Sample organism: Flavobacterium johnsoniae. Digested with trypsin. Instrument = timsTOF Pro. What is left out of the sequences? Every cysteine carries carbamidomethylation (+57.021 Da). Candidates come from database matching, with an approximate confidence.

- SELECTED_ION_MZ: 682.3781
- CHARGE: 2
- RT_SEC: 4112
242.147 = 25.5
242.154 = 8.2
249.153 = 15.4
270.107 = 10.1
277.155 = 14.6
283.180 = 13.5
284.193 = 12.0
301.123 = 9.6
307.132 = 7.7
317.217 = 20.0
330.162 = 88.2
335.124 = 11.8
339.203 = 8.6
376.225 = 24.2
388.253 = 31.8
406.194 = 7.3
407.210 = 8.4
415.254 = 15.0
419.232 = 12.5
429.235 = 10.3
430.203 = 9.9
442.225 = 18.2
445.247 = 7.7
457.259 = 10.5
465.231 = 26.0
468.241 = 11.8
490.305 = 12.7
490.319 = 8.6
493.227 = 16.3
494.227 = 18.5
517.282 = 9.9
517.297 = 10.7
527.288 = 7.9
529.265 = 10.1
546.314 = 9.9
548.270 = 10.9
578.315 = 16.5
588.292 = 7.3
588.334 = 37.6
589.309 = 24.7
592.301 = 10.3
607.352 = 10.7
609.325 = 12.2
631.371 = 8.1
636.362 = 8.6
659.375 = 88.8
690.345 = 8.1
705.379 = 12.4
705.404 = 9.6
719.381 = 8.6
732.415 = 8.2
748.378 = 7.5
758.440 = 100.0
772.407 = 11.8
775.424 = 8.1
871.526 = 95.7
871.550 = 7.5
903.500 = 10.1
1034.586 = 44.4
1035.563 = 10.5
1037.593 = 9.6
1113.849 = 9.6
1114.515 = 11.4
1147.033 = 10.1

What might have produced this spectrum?
SELYLVAAEAAVK
Posterior probability: 99%

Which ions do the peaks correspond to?
758.440 [y8], 871.526 [y9], 659.375 [y7], 330.162 [b3], 1034.586 [y10], 588.334 [y6], 388.253 [y4], 465.231 [a4], 242.147 [VAA internal], 317.217 [y3], 493.227 [b4], 277.155 [LY internal], 705.379 [b6], 284.193 [LVA internal], 517.297 [y5], 406.194 [ELY internal], 588.292 [b5-H2O]

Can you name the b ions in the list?
b3, b4 and b6.

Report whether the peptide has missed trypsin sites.
No missed sites.